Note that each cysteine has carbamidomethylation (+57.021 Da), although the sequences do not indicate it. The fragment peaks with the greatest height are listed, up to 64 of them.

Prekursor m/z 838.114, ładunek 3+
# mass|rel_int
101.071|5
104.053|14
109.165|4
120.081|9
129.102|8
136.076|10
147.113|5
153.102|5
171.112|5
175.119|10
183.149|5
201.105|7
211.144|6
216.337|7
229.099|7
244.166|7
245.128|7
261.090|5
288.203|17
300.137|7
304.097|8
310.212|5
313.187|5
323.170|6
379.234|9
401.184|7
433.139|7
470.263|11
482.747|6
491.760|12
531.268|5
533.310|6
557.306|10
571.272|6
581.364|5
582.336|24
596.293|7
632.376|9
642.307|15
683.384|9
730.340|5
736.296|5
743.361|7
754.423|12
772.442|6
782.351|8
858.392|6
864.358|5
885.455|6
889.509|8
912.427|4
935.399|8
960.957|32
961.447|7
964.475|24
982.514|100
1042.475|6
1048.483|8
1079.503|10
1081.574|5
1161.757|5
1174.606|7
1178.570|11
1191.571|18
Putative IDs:
1. LAQEEAPGPAPLVSAVPMATPAPAAR: 90%
Mods: none; Theoretical neutral mass: 2511.3155 Da; Share of listed intensity explained: 51%; Backbone bonds with an ion: 12 of 25; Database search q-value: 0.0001; Source protein: Calmodulin-regulated spectrin-associated protein 3 (CAMSAP3, Q9P1Y5); Position in protein: 938-963; Observed mass: 2511.320 Da; Residues whose order the peaks leave open: L1-Q3, P7-A10, P11-L12, V13-A15, P21-A25
Explained peaks: 101.071 [imm(Q)] | 104.053 [imm(M)] | 171.112 [internal AV] | 175.119 [y1] | 183.149 [internal PL-CO] | 201.105 [internal PM-CO] | 211.144 [internal PL] | 229.099 [internal PM] | 300.137 [internal PMA] | 310.212 [internal PLV] | 313.187 [b3] | 323.170 [internal APGP] | 379.234 [internal PAPL] | 401.184 [internal PMAT] | 491.760 [y10²⁺] | 533.310 [internal PGPAPL] | 571.272 [b5] | 582.336 [y6] | 642.307 [b6] | 683.384 [y7] | 754.423 [y8] | 885.455 [y9] | 964.475 [b10] | 982.514 [y10] | 1081.574 [y11] | 1174.606 [b12]

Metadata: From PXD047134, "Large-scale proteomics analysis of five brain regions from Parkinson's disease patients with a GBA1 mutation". The sample was taken from Homo sapiens. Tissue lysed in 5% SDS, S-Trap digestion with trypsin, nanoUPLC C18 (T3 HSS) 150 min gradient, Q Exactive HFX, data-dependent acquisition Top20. Sample conditions: material: brain tissue; clinical group: idiopathic Parkinson's disease. Peptides were generated by digestion with trypsin. The fragmentation method was HCD.